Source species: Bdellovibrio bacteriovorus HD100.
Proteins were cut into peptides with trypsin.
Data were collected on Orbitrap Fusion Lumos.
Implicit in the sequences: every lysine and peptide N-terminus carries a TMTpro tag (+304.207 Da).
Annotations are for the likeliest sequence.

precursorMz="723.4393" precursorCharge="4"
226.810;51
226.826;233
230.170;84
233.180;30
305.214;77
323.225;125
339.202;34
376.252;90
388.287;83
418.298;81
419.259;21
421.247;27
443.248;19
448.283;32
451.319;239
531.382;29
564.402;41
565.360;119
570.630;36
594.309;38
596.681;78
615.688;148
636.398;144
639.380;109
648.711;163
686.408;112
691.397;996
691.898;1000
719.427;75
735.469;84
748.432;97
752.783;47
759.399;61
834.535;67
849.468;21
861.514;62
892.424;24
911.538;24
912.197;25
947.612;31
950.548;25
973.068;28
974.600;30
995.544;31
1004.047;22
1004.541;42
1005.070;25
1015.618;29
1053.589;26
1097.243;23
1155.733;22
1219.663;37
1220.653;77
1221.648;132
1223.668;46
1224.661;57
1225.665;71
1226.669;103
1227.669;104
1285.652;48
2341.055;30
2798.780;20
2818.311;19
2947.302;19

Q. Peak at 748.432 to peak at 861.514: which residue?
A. gap=113.082; residue=leucine or isoleucine (L/I); residue mass=113.084

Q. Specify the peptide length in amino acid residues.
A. Its length is 18 residues.

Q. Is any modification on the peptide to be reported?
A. None to report.

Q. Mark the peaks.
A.
305.214 → cleaved tag
418.298 → b1
451.319 → y1
565.360 → y2
596.681 → b10 3+
615.688 → b11 3+
636.398 → y3
648.711 → b12 3+
686.408 → b13 3+
719.427 → b14 3+
735.469 → y4
748.432 → b4
834.535 → y5
861.514 → b5
947.612 → y6
974.600 → b6
1015.618 → y13 2+

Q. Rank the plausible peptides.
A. IMQAILEDHKGVIVVANK, probability 99%

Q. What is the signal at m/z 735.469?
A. The peak at m/z 735.469 is assigned to y4, which represents the last 4 residues (VANK), charge 1+.

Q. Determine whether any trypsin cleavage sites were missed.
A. 1, namely after K10.

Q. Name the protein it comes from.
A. GTPase Der (engA, Q6MLR3), residues 283 to 300.